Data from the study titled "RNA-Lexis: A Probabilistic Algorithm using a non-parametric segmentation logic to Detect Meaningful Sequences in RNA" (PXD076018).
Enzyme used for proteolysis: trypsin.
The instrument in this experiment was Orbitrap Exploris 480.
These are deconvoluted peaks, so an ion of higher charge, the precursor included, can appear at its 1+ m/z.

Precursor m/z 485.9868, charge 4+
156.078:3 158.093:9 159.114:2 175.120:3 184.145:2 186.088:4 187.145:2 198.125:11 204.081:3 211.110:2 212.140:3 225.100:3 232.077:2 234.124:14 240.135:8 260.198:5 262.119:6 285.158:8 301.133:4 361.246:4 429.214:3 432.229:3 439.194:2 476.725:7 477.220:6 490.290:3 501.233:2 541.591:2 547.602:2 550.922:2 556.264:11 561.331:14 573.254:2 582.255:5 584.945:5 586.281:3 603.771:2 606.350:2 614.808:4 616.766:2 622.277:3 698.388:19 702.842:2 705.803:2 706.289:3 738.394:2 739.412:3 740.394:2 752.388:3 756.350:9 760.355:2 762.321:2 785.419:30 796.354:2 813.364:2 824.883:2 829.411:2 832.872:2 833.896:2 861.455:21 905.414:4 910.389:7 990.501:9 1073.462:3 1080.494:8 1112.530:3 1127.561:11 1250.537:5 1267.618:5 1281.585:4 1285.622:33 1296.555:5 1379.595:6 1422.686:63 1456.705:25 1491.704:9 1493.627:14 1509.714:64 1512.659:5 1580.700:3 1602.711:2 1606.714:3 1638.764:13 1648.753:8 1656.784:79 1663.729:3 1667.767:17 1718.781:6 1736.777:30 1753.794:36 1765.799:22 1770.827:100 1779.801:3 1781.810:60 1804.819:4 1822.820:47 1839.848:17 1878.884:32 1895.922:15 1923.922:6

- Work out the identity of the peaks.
  260.198 [y2], 361.246 [y3], 490.290 [y4], 561.331 [y5], 698.388 [y6], 861.455 [y7], 990.501 [y8], 1127.561 [y9], 614.808 [y10^2], 1285.622 [y11], 429.214 [y11^3], 1422.686 [y12], 1509.714 [y13], 1656.784 [y14], 1770.827 [y15], 285.158 [b2], 432.229 [b3], 1080.494 [b9], 622.277 [b10^2], 1580.700 [b13], 1267.618 [y11-H2O], 702.842 [y12-H2O^2], 1491.704 [y13-H2O], 1638.764 [y14-H2O], 1753.794 [y15-NH3], 1663.729 [b14-H2O], 832.872 [b14-NH3^2], 225.100 [internal SH], 234.124 [internal NF-CO], 262.119 [internal NF], 301.133 [internal YH], 439.194 [internal HAET]

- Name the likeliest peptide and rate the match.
  [Carbamidomethyl]-LNFSHGTHEYHAETIK
Est. probability: 85%

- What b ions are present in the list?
  b2, b3, b9, b10 and b13.